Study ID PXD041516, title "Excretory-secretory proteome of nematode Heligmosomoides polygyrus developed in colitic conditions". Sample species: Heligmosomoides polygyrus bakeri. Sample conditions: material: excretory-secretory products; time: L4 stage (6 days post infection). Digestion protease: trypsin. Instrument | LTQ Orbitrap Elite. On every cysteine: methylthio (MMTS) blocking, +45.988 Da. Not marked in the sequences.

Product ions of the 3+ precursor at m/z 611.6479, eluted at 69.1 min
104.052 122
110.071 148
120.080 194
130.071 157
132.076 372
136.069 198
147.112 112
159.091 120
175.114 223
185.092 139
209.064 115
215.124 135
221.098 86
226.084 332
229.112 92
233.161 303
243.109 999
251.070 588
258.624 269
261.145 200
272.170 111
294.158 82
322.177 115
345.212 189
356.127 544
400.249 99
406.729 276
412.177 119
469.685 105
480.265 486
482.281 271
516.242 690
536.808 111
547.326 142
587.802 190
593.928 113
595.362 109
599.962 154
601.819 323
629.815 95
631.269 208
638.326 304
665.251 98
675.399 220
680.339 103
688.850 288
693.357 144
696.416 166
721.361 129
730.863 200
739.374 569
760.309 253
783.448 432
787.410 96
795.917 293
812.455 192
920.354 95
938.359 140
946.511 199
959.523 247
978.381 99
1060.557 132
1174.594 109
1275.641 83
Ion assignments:
m/z 482.281: y4
m/z 595.362: y5 +L
m/z 696.416: y6 +T
m/z 783.448: y7 +S
m/z 946.511: y8 +Y
m/z 1060.557: y9 +N
m/z 1174.594: y10 +N
m/z 587.802: y10(2+)
m/z 1275.641: y11 +T
m/z 638.326: y11(2+)
m/z 688.850: y12(2+) +T
m/z 739.374: y13(2+) +T
m/z 795.917: y14(2+) +I
m/z 243.109: b2 +NQ
m/z 629.815: y11-17(2+)
m/z 680.339: y12-17(2+)
m/z 730.863: y13-17(2+)
m/z 226.084: b2-17
m/z 110.071: immonium H
Peptide matches:
#1 NQITTTNNYSTLHIGR, probability 99%
Mods: none; Formula: C77H125N25O27; Calculated mass: 1831.9177 Da; Share of listed intensity explained: 36%; Bonds covered: 11 of 15; Protein's organism: Heligmosomoides polygyrus; Precursor neutral mass: 1831.922 Da